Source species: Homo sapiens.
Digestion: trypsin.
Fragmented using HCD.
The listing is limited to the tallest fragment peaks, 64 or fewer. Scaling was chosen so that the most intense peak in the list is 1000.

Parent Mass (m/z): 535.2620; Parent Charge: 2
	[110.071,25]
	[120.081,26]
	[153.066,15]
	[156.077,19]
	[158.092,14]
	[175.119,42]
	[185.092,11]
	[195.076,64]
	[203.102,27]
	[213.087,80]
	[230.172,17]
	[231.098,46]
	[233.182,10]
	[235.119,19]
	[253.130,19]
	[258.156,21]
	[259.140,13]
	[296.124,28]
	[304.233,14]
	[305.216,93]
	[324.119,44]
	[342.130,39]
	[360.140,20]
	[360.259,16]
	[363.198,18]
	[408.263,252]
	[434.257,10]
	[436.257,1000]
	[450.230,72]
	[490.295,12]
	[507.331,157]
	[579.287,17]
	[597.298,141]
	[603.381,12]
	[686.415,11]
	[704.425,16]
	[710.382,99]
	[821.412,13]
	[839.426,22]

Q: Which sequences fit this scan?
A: [+42.0106]-STELFSSTR, confident, 99%

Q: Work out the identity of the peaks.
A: 120.081 is immonium F | 158.092 is y1-NH3 | 175.119 is y1 | 203.102 is a2 | 213.087 is b2-H2O | 231.098 is b2 | 258.156 is y2-H2O | 259.140 is y2-NH3 | 342.130 is b3-H2O | 360.140 is b3 | 363.198 is y3 | 450.230 is y4 | 579.287 is y5-H2O | 597.298 is y5 | 710.382 is y6 | 821.412 is y7-H2O | 839.426 is y7

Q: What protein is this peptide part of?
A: M-phase inducer phosphatase 3 (CDC25C, P30307), residues 2 to 10.

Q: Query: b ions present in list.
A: b2 and b3.

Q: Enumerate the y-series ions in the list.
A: y1, y3, y4, y5, y6 and y7.